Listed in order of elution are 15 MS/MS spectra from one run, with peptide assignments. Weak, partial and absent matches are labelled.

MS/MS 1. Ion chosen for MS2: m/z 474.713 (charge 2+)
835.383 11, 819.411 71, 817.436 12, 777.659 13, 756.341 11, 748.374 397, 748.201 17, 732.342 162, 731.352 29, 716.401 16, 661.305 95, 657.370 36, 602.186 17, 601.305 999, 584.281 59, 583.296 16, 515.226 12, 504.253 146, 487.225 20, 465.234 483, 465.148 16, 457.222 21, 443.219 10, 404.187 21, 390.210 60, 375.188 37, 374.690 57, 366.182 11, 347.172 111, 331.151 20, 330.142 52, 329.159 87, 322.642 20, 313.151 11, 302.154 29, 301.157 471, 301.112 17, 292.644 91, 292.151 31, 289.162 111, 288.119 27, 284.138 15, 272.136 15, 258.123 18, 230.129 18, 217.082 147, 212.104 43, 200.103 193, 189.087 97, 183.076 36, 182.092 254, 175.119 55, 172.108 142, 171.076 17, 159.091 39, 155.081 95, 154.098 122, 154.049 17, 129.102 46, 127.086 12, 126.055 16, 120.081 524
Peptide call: SEAWADNR (strong, 90%)
Interpreted peaks:
- 732.34: y6
- 217.08: b2
- 289.16: y2
- 189.09: a2
- 661.31: y5
- 175.12: y1
- 159.09: imm W
- 288.12: b3
- 404.19: y3
- 322.64: y5-NH3^2+
- 272.14: y2-NH3
Looks chimeric with: QAFPNTNR (2+, m/z 474.24): b2 200.10, b3 347.17, y3 390.21, y4 504.25, y5 601.31, y6 748.37, y7 819.41

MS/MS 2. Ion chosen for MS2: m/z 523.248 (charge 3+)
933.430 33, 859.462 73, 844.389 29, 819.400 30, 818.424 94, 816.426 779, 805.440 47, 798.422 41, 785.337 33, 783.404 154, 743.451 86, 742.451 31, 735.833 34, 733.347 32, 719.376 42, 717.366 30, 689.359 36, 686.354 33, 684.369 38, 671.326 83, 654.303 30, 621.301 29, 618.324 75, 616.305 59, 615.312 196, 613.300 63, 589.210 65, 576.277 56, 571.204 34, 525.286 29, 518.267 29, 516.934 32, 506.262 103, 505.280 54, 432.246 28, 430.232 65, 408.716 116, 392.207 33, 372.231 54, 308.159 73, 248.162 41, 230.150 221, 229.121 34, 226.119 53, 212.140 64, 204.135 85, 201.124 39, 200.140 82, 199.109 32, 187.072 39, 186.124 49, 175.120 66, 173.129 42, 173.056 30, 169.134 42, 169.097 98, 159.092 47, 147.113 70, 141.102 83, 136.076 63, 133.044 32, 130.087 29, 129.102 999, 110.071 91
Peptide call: ADTDDAPVPAPAGDQK (strong, 90%)
Interpreted peaks:
- 129.10: y1-H2O
- 615.31: y6
- 783.40: y8
- 308.16: y6^2+
- 147.11: y1
- 589.21: b6
- 187.07: b2
- 571.20: b6-H2O
- 785.34: b8
- 392.21: y8^2+
- 686.35: y7
- 130.09: y1-NH3

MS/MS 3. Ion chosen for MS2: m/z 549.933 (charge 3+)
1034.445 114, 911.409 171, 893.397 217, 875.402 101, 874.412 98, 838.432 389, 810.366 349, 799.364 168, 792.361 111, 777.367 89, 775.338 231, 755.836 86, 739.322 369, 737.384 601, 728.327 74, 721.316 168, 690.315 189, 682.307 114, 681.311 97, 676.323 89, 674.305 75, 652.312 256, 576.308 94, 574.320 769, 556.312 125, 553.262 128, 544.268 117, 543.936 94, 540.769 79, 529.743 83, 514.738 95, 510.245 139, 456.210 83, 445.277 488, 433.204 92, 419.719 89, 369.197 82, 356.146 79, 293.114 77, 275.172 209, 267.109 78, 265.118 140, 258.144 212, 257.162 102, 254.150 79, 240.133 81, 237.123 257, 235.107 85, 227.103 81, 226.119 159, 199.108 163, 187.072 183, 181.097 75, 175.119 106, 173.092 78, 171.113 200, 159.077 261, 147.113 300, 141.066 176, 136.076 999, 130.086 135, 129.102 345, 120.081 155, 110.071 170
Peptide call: TPQPEEGATYEGIQK (strong, 95%)
Interpreted peaks:
- 136.08: imm Y
- 574.32: y5
- 737.38: y6
- 445.28: y4
- 838.43: y7
- 739.32: b7
- 810.37: b8
- 129.10: y1-H2O
- 147.11: y1
- 159.08: EG-CO internal
- 237.12: TY-CO internal
- 652.31: y12-H2O^2+
- 893.40: b9-H2O
- 258.14: y2-NH3
- 275.17: y2
- 171.11: a2
- 187.07: EG internal
- 911.41: b9
- 721.32: b7-H2O
- 199.11: b2
- 226.12: PQ internal
- 265.12: TY internal
- 130.09: y1-NH3
- 553.26: b5
- 556.31: y5-H2O
- 544.27: parent-H2O^3+ iso1
- 682.31: b6
- 257.16: y2-H2O
- 543.94: parent-H2O^3+
- 419.72: y7^2+
- 369.20: y6^2+
- 227.10: PE internal
- 356.15: PEE internal
- 173.09: AT internal
- 293.11: YE internal
- 181.10: b2-H2O

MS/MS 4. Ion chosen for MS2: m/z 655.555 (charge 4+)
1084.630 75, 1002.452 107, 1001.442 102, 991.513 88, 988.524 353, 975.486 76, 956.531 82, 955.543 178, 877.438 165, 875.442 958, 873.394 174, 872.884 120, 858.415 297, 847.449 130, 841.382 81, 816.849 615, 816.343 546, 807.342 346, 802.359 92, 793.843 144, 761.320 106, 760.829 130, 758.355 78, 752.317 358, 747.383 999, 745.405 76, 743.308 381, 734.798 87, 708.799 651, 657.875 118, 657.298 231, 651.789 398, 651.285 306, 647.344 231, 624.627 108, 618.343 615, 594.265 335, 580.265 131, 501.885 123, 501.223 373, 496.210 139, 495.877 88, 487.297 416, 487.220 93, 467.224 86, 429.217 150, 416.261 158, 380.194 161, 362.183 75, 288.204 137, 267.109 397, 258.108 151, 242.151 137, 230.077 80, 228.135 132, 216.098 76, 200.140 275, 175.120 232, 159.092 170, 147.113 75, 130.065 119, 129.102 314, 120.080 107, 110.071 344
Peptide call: HEISPGHDGAWNDSQLQEMAQLR (very strong, 99%)
Interpreted peaks:
- 747.38: y6
- 875.44: y7
- 708.80: b13^2+
- 618.34: y5
- 816.85: b15^2+ iso1
- 816.34: b15^2+
- 487.30: y4
- 651.79: b12^2+ iso1
- 267.11: b2
- 743.31: b14-H2O^2+
- 501.22: b10^2+
- 752.32: b14^2+
- 988.52: y8
- 807.34: b15-H2O^2+
- 110.07: imm H
- 594.27: b11^2+
- 651.29: b12^2+
- 858.42: y7-NH3
- 175.12: y1
- 873.39: b8
- 159.09: imm W
- 380.19: b3
- 416.26: y3
- 258.11: QE internal
- 429.22: y7-H2O^2+
- 288.20: y2
- 242.15: QL internal
- 501.89: b14^3+
- 872.88: b16^2+
- 1002.45: b10 iso1
- 1001.44: b10
- 467.22: b4
- 230.08: ND internal
- 758.36: b7
- 216.10: SQ internal
- 362.18: b3-H2O

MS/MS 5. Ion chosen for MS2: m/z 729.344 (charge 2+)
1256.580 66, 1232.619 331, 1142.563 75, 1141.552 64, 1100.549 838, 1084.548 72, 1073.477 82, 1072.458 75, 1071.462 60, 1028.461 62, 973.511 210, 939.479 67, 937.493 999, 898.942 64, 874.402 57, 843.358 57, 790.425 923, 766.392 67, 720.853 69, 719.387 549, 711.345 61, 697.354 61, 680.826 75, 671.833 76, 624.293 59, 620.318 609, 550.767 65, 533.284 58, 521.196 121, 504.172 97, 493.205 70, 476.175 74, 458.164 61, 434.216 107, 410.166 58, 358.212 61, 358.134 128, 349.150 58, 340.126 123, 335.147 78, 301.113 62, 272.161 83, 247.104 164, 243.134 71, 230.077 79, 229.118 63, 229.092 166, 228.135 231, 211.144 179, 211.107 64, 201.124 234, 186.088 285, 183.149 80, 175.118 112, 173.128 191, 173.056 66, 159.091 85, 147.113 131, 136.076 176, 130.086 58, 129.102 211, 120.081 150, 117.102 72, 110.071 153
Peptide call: GDGQYFAVSVVC(cam)R (very strong, 99%)
Interpreted peaks:
- 937.49: y8
- 790.43: y7
- 1100.55: y9
- 620.32: y5
- 719.39: y6
- 186.09: GQ internal
- 136.08: imm Y
- 120.08: imm F
- 358.13: b4
- 340.13: b4-H2O
- 521.20: b5
- 175.12: y1
- 434.22: y3
- 504.17: b5-NH3
- 230.08: b3
- 335.15: y2
- 493.21: a5
- 173.06: b2
- 301.11: DGQ internal
- 349.15: GQY internal
- 533.28: y4

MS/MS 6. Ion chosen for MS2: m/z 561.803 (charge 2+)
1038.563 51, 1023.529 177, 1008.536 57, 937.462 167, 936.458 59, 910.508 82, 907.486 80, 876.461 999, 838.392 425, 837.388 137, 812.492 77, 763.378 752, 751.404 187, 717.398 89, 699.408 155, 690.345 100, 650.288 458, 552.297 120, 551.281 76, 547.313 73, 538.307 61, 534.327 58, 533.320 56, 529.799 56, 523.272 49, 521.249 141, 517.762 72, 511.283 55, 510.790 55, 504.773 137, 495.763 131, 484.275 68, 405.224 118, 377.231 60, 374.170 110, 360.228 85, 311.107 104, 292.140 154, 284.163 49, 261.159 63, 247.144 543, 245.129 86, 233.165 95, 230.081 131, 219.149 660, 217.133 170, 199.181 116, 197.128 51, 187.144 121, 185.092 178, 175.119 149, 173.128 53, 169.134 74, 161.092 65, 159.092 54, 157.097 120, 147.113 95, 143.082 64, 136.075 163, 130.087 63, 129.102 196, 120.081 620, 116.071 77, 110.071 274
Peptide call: VFLLEC(cam)SVR (very strong, 99%)
Interpreted peaks:
- 876.46: y7
- 763.38: y6
- 219.15: a2
- 120.08: imm F
- 247.14: b2
- 650.29: y5
- 1023.53: y8
- 175.12: y1
- 521.25: y4
- 233.17: FL-CO internal
- 360.23: b3
- 261.16: FL internal

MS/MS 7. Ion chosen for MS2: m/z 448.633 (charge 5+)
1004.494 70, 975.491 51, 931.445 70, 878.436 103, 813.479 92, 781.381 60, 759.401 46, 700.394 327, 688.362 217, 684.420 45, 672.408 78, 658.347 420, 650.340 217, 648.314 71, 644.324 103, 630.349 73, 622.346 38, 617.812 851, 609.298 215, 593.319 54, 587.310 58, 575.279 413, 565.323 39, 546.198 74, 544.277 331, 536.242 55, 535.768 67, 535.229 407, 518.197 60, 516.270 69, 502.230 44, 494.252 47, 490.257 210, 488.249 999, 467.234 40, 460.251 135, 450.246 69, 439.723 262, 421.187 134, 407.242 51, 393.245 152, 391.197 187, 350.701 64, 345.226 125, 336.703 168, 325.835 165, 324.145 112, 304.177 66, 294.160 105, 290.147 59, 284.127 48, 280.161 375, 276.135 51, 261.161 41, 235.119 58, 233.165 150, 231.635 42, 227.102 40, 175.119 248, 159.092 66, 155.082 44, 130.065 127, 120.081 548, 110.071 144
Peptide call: WHLGVGPEGAFLPPHQGFHR (very strong, 99%)
Interpreted peaks:
- 488.25: y8^2+
- 120.08: imm F
- 439.72: y7^2+
- 175.12: y1
- 650.34: b6
- 391.20: y6^2+
- 325.84: y8^3+
- 110.07: imm H
- 324.15: b2
- 878.44: y7
- 644.32: y5
- 1004.49: b10
- 516.27: y4
- 159.09: imm W
- 781.38: y6
- 593.32: b5
- 276.14: GAF internal
- 407.24: HLGV internal
- 975.49: y8
- 284.13: GPE internal
- 494.25: b4
- 502.23: PEGAF internal
- 467.23: b9^2+
- 565.32: a5
- 622.35: a6

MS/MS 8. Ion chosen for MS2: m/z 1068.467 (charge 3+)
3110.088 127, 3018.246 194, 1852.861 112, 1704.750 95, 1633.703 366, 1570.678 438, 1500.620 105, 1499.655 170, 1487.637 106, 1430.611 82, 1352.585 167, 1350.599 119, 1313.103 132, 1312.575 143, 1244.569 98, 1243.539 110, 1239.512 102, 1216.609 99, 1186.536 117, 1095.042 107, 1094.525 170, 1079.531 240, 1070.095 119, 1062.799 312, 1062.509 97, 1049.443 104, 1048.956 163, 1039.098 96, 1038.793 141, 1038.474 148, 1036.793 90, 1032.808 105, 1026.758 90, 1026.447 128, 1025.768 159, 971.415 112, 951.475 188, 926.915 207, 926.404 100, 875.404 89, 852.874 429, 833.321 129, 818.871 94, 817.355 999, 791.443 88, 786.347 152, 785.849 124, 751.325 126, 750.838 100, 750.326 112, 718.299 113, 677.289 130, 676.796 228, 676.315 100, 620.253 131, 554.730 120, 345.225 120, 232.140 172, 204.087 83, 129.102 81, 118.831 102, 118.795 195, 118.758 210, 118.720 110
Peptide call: KYC(cam)EHDFQMLFAPC(cam)C(cam)HQC(cam)GEFIIGR (very strong, 99%)
Interpreted peaks:
- 817.36: y13^2+
- 1570.68: b12
- 852.87: y14^2+
- 1633.70: y13
- 1062.80: parent-NH3^3+
- 1079.53: y9
- 676.80: b10^2+
- 951.48: y8
- 232.14: y2
- 1499.66: b11
- 1352.59: b10
- 1025.77: y24^3+
- 786.35: b12^2+ iso1
- 620.25: b9^2+
- 833.32: b6
- 785.85: b12^2+
- 554.73: b8^2+
- 345.23: y3
- 718.30: b5
- 971.42: y23^3+
- 750.33: b11^2+
- 1243.54: y20^2+
- 1239.51: b9
- 926.40: y15^2+
- 1216.61: y10
- 1062.51: y9-NH3
- 1704.75: y14
- 791.44: y7

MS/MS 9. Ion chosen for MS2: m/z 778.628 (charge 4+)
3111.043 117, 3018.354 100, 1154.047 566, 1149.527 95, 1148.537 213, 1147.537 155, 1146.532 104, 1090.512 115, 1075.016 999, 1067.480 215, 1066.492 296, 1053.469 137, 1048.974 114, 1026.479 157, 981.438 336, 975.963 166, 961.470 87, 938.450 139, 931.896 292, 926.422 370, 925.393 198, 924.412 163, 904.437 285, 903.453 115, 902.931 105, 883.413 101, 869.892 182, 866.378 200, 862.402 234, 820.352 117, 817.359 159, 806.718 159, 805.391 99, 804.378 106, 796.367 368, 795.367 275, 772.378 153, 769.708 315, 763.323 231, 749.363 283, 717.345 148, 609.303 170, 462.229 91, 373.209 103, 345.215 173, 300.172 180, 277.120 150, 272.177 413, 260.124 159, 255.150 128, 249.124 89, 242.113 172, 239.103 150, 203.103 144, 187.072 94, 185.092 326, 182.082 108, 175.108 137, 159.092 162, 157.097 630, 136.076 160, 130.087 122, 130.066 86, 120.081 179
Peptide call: WLFETQPLEMIHQQEQQKPEEEEGK (weak, 60%); else something unlisted (weak, 40%)
Interpreted peaks:
- 1075.02: b17-H2O^2+
- 1154.05: y19^2+
- 272.18: a2
- 769.71: y19^3+
- 862.40: y14^2+
- 300.17: b2
- 120.08: imm F
- 975.96: y16-NH3^2+
- 159.09: imm W
- 817.36: y7
- 130.09: y1-NH3
- 1048.97: y17^2+
- 805.39: b6
Looks chimeric with: AFVHWYVGEGMEEGEFSEAR (3+, m/z 777.35): y4 462.23, y5 609.30, y7 795.37, b7 903.45, y8 924.41

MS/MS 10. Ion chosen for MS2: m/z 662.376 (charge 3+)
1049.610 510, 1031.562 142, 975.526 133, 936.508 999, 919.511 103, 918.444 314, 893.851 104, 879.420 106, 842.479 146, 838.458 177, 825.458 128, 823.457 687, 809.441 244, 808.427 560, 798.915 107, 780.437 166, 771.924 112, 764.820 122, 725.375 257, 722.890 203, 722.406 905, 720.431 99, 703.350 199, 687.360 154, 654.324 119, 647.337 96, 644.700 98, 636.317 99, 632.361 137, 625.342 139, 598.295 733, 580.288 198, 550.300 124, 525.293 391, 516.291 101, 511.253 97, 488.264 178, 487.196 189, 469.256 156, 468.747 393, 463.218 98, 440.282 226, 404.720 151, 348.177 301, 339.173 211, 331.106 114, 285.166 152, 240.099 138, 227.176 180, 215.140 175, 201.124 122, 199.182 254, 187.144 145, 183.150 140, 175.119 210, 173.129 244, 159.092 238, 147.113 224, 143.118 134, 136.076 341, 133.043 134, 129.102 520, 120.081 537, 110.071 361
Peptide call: RQPESPLQLLTPTYITK (very strong, 99%)
Interpreted peaks:
- 936.51: b8
- 722.41: y6
- 598.30: b5
- 823.46: y7
- 808.43: b7
- 129.10: y1-H2O
- 1049.61: y9
- 468.75: b8^2+
- 525.29: b9^2+
- 136.08: imm Y
- 348.18: b6^2+
- 199.18: LL-CO internal
- 147.11: y1
- 339.17: b6-H2O^2+
- 722.89: b13-NH3^2+
- 580.29: b5-H2O
- 227.18: LL internal
- 215.14: LT internal
- 780.44: a7
- 285.17: b2
- 404.72: b7^2+
- 842.48: y15-NH3^2+
- 187.14: LT-CO internal
- 1031.56: b9-H2O
- 632.36: b11^2+
- 919.51: y8-NH3
- 516.29: b9-H2O^2+
- 463.22: TPTY internal
- 511.25: b4

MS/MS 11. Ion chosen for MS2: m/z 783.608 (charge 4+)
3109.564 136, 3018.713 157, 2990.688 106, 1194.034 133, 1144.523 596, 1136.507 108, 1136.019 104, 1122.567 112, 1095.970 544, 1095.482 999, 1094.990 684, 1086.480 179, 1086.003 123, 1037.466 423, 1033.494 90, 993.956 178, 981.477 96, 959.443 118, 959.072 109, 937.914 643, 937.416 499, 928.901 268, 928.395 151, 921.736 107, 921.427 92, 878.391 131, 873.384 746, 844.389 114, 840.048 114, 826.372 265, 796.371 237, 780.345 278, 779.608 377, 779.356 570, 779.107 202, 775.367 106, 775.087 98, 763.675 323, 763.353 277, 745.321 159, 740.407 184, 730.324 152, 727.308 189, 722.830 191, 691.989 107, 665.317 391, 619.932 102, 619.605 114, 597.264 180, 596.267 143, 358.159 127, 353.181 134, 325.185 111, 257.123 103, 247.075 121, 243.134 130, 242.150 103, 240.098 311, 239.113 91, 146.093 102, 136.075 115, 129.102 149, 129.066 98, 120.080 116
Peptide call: QQLEDMVVDSLQWDDHREETEELMR (very strong, 99%)
Interpreted peaks:
- 873.38: y13^2+
- 1094.99: y17^2+
- 937.91: y14^2+ iso1
- 1144.52: y18^2+
- 779.36: parent-NH3^4+
- 937.42: y14^2+
- 1037.47: y16^2+
- 665.32: y10^2+
- 779.61: parent-NH3^4+ iso1
- 240.10: b2-NH3
- 780.35: y12^2+
- 763.35: y18^3+
- 928.90: y14-NH3^2+
- 826.37: b7-H2O
- 796.37: y19^3+
- 779.11: parent-H2O^4+
- 722.83: y11^2+
- 727.31: b6-H2O
- 1086.48: y17-NH3^2+
- 993.96: y15^2+
- 745.32: b6
- 730.32: y17^3+
- 928.40: y14-H2O^2+
- 596.27: b5-H2O
- 353.18: b3-NH3
- 1194.03: y19^2+
- 878.39: y21^3+
- 243.13: LE internal
- 358.16: LED internal
- 247.08: DM internal
- 840.05: y20^3+
- 844.39: b7
- 691.99: y16^3+
- 1136.02: y18-NH3^2+
- 242.15: QL internal
- 257.12: b2
- 239.11: b2-H2O

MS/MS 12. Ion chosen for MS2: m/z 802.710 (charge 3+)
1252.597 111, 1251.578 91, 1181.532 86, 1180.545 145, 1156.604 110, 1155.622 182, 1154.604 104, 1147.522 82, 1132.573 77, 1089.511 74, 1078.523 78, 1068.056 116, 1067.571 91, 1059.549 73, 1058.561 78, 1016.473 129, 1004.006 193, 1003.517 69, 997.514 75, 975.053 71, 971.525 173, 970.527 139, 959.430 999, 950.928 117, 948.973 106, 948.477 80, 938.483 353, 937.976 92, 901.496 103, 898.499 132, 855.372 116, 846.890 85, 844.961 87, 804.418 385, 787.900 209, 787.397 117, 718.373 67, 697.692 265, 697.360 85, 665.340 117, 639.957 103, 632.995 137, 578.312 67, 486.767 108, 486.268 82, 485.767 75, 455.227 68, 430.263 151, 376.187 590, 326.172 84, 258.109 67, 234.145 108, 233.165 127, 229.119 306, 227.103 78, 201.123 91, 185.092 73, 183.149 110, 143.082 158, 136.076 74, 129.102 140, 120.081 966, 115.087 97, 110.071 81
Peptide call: LDFLPEMMVDHC(cam)SLNSSPVSK (strong, 90%)
Interpreted peaks:
- 959.43: y17^2+
- 120.08: imm F
- 376.19: b3
- 229.12: b2
- 430.26: y4
- 129.10: y1-H2O
- 950.93: y17-NH3^2+
- 234.15: y2
- 201.12: a2
- 697.36: b6-H2O
- 110.07: imm H
- 1078.52: y10
- 1089.51: y19^2+
- 718.37: y7

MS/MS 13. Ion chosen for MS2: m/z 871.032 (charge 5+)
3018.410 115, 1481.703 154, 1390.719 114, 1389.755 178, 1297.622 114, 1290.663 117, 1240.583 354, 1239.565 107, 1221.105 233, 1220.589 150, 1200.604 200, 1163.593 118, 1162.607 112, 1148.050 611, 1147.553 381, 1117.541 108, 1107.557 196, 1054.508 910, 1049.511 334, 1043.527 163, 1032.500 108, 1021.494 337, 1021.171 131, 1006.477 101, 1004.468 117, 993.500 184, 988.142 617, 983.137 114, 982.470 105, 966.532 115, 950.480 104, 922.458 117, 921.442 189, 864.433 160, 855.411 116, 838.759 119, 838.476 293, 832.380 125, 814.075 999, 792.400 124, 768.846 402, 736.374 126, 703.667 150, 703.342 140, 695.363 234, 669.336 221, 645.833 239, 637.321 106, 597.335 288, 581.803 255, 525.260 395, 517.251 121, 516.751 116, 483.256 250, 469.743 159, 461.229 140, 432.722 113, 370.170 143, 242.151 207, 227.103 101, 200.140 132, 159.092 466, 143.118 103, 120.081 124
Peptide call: VVAHGTGNQGQLQVPSANLWWPYLMHEHPAYMYSLEVK (strong, 90%)
Interpreted peaks:
- 1054.51: y17^2+
- 988.14: y24^3+
- 1148.05: y18^2+ iso1
- 159.09: imm W
- 525.26: b11^2+
- 1147.55: y18^2+
- 1240.58: y19^2+
- 1049.51: b11
- 581.80: b12^2+
- 483.26: PSANL internal
- 645.83: b13^2+
- 695.36: b14^2+
- 669.34: y11^2+
- 242.15: QL internal
- 1200.60: y10
- 921.44: b10
- 864.43: b9
- 1481.70: y24^2+
- 370.17: PSAN internal
- 703.34: y17^3+
- 461.23: b10^2+
- 1021.17: y25^3+
- 736.37: b8
- 517.25: y8^2+ iso1
- 1290.66: b13
- 516.75: y8^2+
- 432.72: b9^2+
- 1162.61: b12
- 1032.50: y8
- 637.32: b13-NH3^2+

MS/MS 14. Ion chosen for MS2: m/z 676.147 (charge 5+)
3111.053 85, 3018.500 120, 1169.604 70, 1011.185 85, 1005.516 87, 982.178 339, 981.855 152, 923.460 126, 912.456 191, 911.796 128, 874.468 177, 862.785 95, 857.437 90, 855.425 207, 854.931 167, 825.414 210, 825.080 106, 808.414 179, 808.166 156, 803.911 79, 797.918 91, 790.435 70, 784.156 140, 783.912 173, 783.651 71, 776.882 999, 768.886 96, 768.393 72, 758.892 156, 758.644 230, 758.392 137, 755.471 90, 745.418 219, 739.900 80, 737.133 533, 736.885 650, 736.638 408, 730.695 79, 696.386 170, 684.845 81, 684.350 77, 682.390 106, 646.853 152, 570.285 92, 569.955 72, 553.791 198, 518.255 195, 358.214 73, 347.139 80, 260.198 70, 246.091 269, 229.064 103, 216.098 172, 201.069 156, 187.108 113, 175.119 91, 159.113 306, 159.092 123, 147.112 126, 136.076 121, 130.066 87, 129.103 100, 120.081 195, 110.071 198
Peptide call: MNTSPLFLHFVIMHGVPSFDTGGAC(cam)RPFLK (strong, 90%)
Interpreted peaks:
- 776.88: y14^2+
- 246.09: b2
- 825.41: y22^3+ iso1
- 553.79: y10^2+
- 110.07: imm H
- 120.08: imm F
- 518.26: y14^3+
- 874.47: y7-NH3
- 216.10: TGG internal
- 854.93: y16^2+
- 981.86: y26^3+
- 911.80: y24^3+
- 147.11: y1
- 923.46: y17^2+
- 825.08: y22^3+
- 229.06: b2-NH3
- 129.10: y1-H2O
- 862.79: y23^3+
- 570.29: y16^3+
- 1005.52: y9
- 684.85: y12^2+
- 347.14: b3
- 358.21: PLF internal
- 260.20: y2

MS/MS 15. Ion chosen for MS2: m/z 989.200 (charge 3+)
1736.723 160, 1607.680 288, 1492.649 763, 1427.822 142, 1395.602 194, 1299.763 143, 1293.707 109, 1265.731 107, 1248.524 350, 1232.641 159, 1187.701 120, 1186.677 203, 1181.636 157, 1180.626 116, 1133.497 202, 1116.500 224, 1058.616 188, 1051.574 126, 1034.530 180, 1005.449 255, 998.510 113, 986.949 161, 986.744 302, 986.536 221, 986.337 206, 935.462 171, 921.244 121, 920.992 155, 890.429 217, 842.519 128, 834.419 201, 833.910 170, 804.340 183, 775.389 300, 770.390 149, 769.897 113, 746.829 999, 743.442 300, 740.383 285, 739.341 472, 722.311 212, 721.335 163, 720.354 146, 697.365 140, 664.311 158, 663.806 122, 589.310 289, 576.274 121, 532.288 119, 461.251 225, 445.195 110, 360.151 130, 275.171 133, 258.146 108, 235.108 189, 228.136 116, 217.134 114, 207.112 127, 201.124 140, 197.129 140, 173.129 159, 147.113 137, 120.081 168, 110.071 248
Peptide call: EFLLTGHEDFHLVQIQSLETLGVLAR (strong, 90%)
Interpreted peaks:
- 110.07: imm H
- 1186.68: y11
- 1058.62: y10
- 833.91: b14^2+
- 120.08: imm F
- 664.31: b11^2+ iso1
- 1181.64: y21^2+
- 720.35: b12^2+
- 1299.76: y12
- 1427.82: y13
- 663.81: b11^2+
- 769.90: b13^2+

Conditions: The sample was taken from Mus musculus. Sample details: material: primary myoblasts; genotype: floxed control (Tnf flox); time: 2 days differentiation; extract: cytoplasmic protein fraction. The proteins were cleaved with trypsin. Instrument: Orbitrap Exploris 480 (fragmentation by HCD).